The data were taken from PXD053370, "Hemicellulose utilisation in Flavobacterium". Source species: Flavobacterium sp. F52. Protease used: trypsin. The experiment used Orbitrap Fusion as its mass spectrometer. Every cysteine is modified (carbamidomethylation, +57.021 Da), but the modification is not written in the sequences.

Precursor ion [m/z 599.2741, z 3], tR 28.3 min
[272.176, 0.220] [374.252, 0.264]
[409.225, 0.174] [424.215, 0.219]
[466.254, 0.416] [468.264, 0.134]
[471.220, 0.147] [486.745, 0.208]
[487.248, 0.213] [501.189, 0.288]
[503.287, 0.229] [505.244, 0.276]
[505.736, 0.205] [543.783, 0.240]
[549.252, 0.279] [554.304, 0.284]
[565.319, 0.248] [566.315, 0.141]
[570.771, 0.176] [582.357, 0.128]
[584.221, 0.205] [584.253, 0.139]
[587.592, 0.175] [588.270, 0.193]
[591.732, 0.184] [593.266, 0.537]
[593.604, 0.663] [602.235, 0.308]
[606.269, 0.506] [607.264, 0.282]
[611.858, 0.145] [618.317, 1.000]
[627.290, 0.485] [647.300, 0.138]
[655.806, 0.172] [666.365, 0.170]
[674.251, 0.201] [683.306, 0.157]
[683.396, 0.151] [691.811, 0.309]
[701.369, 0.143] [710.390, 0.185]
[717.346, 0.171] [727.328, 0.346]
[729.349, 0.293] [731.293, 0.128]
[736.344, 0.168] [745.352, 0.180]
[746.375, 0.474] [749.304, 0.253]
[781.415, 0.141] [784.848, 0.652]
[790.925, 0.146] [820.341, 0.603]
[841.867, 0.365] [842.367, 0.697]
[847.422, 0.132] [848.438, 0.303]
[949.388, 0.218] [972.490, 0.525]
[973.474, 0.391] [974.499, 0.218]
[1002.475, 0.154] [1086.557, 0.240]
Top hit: LNDAEGGHDWFHIER
Assignment confidence: 0.99
Calculated mass: 1794.8074 Da
Error: -3.9 ppm
Matched intensity: 27%
Bonds covered: 8 of 14
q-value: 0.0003
Order taken from the database: G6-H8, D9-W10, H12-R15
Fragment ions:
[272.176, 0.220][?] [374.252, 0.264][?]
[409.225, 0.174][?] [424.215, 0.219][?]
[466.254, 0.416][?] [468.264, 0.134][?]
[471.220, 0.147][?] [486.745, 0.208][?]
[487.248, 0.213][?] [501.189, 0.288][?]
[503.287, 0.229][?] [505.244, 0.276][?]
[505.736, 0.205][?] [543.783, 0.240][?]
[549.252, 0.279][?] [554.304, 0.284][y4]
[565.319, 0.248][?] [566.315, 0.141][?]
[570.771, 0.176][?] [582.357, 0.128][?]
[584.221, 0.205][?] [584.253, 0.139][?]
[587.592, 0.175][?] [588.270, 0.193][?]
[591.732, 0.184][?] [593.266, 0.537][prec-H2O+++]
[593.604, 0.663][prec-NH3+++] [602.235, 0.308][?]
[606.269, 0.506][?] [607.264, 0.282][?]
[611.858, 0.145][?] [618.317, 1.000][?]
[627.290, 0.485][y10++] [647.300, 0.138][?]
[655.806, 0.172][?] [666.365, 0.170][?]
[674.251, 0.201][?] [683.306, 0.157][y11-NH3++]
[683.396, 0.151][?] [691.811, 0.309][y11++]
[701.369, 0.143][y5] [710.390, 0.185][?]
[717.346, 0.171][?] [727.328, 0.346][y12++]
[729.349, 0.293][?] [731.293, 0.128][?]
[736.344, 0.168][?] [745.352, 0.180][?]
[746.375, 0.474][?] [749.304, 0.253][?]
[781.415, 0.141][?] [784.848, 0.652][y13++]
[790.925, 0.146][?] [820.341, 0.603][?]
[841.867, 0.365][y14++] [842.367, 0.697][y14++ iso1]
[847.422, 0.132][?] [848.438, 0.303][?]
[949.388, 0.218][?] [972.490, 0.525][?]
[973.474, 0.391][?] [974.499, 0.218][?]
[1002.475, 0.154][y7] [1086.557, 0.240][?]